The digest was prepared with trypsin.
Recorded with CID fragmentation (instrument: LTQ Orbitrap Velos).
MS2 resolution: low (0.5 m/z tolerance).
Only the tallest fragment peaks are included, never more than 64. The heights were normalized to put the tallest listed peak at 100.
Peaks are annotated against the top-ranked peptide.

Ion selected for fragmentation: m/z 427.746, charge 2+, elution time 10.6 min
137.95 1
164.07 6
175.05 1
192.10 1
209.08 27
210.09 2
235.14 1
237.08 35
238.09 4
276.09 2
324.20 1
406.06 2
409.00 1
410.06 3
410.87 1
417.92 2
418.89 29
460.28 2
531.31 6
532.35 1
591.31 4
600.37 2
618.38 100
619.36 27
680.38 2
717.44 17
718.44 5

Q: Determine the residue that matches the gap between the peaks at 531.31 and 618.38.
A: The two peaks differ by 87.07; this matches serine (S), residue mass 87.03.

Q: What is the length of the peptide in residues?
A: 8 residues.

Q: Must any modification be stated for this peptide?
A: None.

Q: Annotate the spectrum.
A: 460.28 = y4, 531.31 = y5 +A, 618.38 = y6 +S, 717.44 = y7 +V, 237.08 = b2 +HV, 680.38 = b7, 591.31 = b6-H2O, 209.08 = a2, 418.89 = parent-H2O++, 532.35 = y5 iso1, 619.36 = y6 iso1, 718.44 = y7 iso1

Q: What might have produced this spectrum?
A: HVSATLAR (confident, 99%)

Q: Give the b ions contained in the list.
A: b2 and b7.